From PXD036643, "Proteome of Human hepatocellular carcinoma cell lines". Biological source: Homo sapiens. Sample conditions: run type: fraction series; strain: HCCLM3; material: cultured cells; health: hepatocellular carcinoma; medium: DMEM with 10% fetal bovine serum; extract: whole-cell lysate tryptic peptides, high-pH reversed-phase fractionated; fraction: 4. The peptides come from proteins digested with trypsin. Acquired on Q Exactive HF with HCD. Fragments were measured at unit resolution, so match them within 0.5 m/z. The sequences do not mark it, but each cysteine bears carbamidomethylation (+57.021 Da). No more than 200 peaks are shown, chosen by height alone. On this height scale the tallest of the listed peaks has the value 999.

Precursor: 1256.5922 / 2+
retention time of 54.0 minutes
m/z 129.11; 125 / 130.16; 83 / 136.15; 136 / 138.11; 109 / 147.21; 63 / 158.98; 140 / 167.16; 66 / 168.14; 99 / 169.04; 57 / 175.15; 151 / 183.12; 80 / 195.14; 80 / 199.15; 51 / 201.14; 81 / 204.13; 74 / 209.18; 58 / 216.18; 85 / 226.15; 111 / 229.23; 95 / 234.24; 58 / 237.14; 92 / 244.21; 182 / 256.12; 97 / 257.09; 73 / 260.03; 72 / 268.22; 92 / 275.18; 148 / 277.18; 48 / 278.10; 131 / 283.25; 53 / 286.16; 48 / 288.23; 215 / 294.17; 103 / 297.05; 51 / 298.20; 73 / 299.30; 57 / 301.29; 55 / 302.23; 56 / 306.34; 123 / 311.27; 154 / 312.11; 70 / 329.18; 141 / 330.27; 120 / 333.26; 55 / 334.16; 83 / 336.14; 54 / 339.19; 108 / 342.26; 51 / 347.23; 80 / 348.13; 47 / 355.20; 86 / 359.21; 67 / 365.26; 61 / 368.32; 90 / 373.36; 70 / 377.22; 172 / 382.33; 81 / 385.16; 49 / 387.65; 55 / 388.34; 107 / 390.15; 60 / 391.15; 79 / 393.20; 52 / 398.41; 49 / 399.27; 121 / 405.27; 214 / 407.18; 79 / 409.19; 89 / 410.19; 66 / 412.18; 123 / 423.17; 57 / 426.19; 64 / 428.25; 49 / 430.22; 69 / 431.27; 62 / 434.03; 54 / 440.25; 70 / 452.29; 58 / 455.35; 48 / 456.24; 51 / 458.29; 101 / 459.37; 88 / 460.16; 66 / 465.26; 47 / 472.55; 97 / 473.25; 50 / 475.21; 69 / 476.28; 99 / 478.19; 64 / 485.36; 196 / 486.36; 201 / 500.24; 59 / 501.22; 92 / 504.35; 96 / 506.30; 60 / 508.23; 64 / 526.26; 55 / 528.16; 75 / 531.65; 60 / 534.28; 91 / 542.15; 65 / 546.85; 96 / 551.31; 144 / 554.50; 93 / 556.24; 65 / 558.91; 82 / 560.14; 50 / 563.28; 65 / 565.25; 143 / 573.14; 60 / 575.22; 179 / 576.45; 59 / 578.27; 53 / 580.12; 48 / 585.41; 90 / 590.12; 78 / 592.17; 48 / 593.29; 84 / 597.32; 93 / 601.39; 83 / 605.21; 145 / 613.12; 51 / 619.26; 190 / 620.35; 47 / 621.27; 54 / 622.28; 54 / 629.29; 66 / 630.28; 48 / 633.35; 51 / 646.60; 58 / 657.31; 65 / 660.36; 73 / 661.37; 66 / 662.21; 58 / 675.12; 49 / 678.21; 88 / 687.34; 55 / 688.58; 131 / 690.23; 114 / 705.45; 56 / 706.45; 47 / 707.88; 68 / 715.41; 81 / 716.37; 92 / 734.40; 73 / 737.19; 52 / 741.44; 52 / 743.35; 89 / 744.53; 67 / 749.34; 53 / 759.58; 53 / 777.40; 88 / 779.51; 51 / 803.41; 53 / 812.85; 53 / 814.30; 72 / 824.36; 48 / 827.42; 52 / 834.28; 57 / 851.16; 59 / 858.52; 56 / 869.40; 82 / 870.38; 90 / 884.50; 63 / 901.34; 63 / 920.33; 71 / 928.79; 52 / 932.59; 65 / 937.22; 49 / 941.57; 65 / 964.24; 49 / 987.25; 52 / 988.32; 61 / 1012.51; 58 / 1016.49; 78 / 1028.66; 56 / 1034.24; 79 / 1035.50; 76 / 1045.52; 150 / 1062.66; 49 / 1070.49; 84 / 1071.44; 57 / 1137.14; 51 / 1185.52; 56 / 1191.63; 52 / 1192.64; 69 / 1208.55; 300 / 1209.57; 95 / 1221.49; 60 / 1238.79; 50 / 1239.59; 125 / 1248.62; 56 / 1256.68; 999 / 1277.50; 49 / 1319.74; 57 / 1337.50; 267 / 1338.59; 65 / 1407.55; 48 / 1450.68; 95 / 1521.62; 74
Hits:
1) WSVPLGHVDAIEYGSSAGTGEHSR | 99%
Modifications: none; Formula: C109H162N32O37; Calculated mass: 2511.1779 Da; Intensity explained: 16%; Bonds covered: 15 of 23; Precursor neutral mass: 2511.170 Da; Order taken from the database: W1-V3, P4-H7, V8-D9, G18-T19, H22-S23
Matched peaks: y(1) = 175.15, y(3) = 399.27, y(4) = 528.16, y(5) = 585.41, y(7) = 743.35, y(8) = 814.30, y(9) = 901.34, y(10) = 988.32, y(11) = 1045.52, y(12) = 1208.55, y(13) = 1337.50, y(14) = 1450.68, y(15) = 1521.62, b(3) = 373.36, b(7) = 777.40, b(10) = 1062.66, b(2)-H2O = 256.12, b(3)-H2O = 355.20, b(4)-H2O = 452.29, b(5)-H2O = 565.25, b(6)-H2O = 622.28, b(8)-H2O = 858.52, a(7) = 749.34, immonium Y = 136.15, y(12) isotope = 1209.57, y(13) isotope = 1338.59